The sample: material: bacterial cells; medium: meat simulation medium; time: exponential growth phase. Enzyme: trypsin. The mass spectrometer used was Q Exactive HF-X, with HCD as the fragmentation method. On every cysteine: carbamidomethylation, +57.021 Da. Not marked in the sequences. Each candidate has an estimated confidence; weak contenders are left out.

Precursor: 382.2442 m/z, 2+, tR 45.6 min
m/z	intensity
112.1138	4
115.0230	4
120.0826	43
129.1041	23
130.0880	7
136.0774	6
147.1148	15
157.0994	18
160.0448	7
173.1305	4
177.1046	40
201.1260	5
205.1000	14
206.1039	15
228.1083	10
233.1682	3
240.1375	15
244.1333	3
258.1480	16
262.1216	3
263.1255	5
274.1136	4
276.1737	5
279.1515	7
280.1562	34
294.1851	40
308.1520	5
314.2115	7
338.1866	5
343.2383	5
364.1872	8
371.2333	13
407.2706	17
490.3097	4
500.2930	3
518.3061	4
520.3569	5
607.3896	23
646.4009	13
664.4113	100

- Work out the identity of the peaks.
  m/z 147.1148: y1+
m/z 294.1851: y2+
m/z 407.2706: y3+
m/z 520.3569: y4+
m/z 607.3896: y5+
m/z 664.4113: y6+
m/z 157.0994: b2+
m/z 244.1333: b3+
m/z 130.0880: y1-NH3+
m/z 276.1737: y2-H2O+
m/z 646.4009: y6-H2O+
m/z 129.1041: a2+
m/z 173.1305: int SL-CO
m/z 201.1260: int SL
m/z 240.1375: int GSL-H2O
m/z 258.1480: int GSL
m/z 314.2115: int SLL
m/z 371.2333: int GSLL
m/z 120.0826: F immonium

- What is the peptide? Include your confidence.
  VGSLLFK
Posterior probability: 0.99

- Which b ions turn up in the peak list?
  b2 and b3.

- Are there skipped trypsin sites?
  No site was missed.